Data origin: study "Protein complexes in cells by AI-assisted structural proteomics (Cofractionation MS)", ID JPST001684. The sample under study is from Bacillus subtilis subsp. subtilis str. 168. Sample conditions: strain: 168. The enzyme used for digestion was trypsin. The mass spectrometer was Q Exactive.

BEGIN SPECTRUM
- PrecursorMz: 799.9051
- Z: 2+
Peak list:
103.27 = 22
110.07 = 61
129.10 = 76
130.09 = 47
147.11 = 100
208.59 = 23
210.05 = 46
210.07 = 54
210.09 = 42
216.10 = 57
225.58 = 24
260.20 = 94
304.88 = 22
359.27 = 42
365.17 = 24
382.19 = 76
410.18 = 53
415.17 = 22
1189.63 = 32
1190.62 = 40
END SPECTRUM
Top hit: NTGHTEEDKLDVLK
Probability: 0.90
Theoretical neutral mass: 1597.7948 Da; Error: +0.6 ppm; Explained intensity: 67%; Protein: Cryptic catabolic NAD-specific glutamate dehydrogenase GudB (gudB, P50735); Residues: 6-19; Species: Bacillus subtilis; Order taken from the database: N1-T2, G3-H4, T5-D11
Fragment assignments:
y1	147.11
y2	260.20
a4	382.19
y1-H2O	129.10
immonium H	110.07
b2	216.10
b4	410.18
y1-NH3	130.09
y3	359.27
y10	1189.63